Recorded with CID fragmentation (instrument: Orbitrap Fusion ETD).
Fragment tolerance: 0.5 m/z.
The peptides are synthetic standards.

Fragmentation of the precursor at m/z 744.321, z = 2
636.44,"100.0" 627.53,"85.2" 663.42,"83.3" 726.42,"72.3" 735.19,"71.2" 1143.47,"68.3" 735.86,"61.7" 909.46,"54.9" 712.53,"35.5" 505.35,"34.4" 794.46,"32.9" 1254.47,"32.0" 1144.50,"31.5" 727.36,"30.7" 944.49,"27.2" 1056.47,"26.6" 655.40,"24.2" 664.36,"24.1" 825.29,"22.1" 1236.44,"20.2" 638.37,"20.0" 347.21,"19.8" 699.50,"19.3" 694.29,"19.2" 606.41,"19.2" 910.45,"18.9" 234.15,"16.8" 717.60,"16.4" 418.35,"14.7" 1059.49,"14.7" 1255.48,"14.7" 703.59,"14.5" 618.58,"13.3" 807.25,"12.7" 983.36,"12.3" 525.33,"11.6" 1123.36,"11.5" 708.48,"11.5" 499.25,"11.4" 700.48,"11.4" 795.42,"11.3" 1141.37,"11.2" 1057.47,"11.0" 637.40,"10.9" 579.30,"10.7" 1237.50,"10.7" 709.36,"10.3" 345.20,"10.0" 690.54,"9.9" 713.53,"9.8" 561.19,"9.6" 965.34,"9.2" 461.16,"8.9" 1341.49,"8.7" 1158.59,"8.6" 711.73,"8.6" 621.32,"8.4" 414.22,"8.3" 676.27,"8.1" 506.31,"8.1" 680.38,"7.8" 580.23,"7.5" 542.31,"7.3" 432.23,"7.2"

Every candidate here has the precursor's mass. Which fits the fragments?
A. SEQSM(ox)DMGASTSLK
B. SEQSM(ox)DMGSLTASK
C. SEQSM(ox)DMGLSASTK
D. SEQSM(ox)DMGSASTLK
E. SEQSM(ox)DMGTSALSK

Option E.

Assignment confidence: very high
Peaks accounted for: y2 at 234.15, b3 at 345.20, y3 at 347.21, b4-H2O at 414.22, y4 at 418.35, b4 at 432.23, y5 at 505.35, y5 isotope at 506.31, b5-H2O at 561.19, b5 at 579.30, y6 at 606.41, y12++ at 636.44, y7 at 663.42, y7 isotope at 664.36, b6-H2O at 676.27, b6 at 694.29, parent-H2O++ at 735.19, y8 at 794.46, y8 isotope at 795.42, b7-H2O at 807.25, b7 at 825.29, y9 at 909.46, y9 isotope at 910.45, b9-H2O at 965.34, b9 at 983.36, y10 at 1056.47, y10 isotope at 1057.47, b11-H2O at 1123.36, b11 at 1141.37, y11 at 1143.47, y11 isotope at 1144.50, b12-H2O at 1236.44, b12 at 1254.47, b12 isotope at 1255.48, b13 at 1341.49